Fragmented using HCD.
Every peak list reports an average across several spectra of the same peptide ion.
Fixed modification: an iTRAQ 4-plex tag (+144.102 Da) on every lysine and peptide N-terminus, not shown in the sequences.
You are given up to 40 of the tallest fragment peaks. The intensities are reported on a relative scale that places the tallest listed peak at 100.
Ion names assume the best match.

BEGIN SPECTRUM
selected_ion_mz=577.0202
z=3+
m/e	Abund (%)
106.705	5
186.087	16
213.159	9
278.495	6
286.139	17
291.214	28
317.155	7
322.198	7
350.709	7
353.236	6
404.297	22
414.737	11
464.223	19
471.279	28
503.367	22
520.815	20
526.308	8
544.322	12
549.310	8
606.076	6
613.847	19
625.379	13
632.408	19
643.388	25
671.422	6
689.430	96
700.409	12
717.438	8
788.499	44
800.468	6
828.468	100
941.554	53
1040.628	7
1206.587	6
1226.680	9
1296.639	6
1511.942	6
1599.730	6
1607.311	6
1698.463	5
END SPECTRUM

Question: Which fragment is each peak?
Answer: b7 828.468, y5 689.430, b8 941.554, y6 788.499, y1 291.214, b5 643.388, y3 503.367, y2 404.297, y4 632.408, int VGE 286.139, int GQ 186.087, b5-H2O 625.379, b4 544.322, b6 700.409, int IV 213.159, b11 1226.680, b4-H2O 526.308, b9 1040.628, a7 800.468, y5-H2O 671.422

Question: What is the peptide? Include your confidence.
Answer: ALQSVGQIVGEVLK
Confidence: 99%
Runners-up: none in contention

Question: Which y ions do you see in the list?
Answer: y1, y2, y3, y4, y5 and y6.

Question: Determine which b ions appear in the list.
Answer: b4, b5, b6, b7, b8, b9 and b11.